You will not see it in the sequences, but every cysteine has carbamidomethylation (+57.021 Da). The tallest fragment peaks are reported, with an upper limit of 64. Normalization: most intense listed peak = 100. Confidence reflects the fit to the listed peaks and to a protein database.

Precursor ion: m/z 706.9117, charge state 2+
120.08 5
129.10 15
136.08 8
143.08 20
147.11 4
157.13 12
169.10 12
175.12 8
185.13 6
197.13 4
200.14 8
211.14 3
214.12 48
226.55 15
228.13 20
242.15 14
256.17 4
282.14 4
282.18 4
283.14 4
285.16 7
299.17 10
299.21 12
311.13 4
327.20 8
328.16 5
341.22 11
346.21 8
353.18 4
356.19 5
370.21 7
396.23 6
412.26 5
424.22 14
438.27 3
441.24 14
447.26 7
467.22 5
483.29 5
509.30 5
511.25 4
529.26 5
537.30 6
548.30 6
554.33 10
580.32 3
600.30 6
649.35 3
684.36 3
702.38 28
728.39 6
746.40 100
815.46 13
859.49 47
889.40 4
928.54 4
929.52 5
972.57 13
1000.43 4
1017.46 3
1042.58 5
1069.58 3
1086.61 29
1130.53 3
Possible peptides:
  AAAINIIPTTTGAAK (99%)
Mods: none
Molecular formula: C62H109N17O20
Calculated monoisotopic mass: 1411.8035 Da
Precursor error: +3.8 ppm
Intensity explained: 69%
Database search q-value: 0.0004
Measured neutral mass: 1411.809 Da
Order taken from the database: G12-A14
Fragment ions: 147.11 = y(1), 346.21 = y(4), 447.26 = y(5), 548.30 = y(6), 649.35 = y(7), 746.40 = y(8), 859.49 = y(9), 972.57 = y(10), 1086.61 = y(11), 143.08 = b(2), 214.12 = b(3), 327.20 = b(4), 441.24 = b(5), 554.33 = b(6), 129.10 = y(1)-H2O, 200.14 = y(2)-H2O, 728.39 = y(8)-H2O, 1069.58 = y(11)-NH3, 424.22 = b(5)-NH3, 537.30 = b(6)-NH3, 299.21 = a(4), 157.13 = internal AI-CO, 185.13 = internal AI, 211.14 = internal IP, 228.13 = internal IN, 256.17 = internal AAI, 299.17 = internal AIN, 341.22 = internal INI, 370.21 = internal AAIN, 412.26 = internal AINI, 438.27 = internal NIIP, 529.26 = internal PTTTGA

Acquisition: Proteins recovered from the wall material of a royal tomb were analysed by metaproteomics, without prior assumptions, to identify proteins and their taxonomic origins and so reconstruct the materials used in consecration rituals. One wall sample was prepared with short or long SDS-PAGE migration, with or without cysteine-modifying reagents. Experimental condition: material: tomb wall material. Peptides were produced with trypsin as the protease. The mass spectrometer used for acquisition was Orbitrap Exploris 480.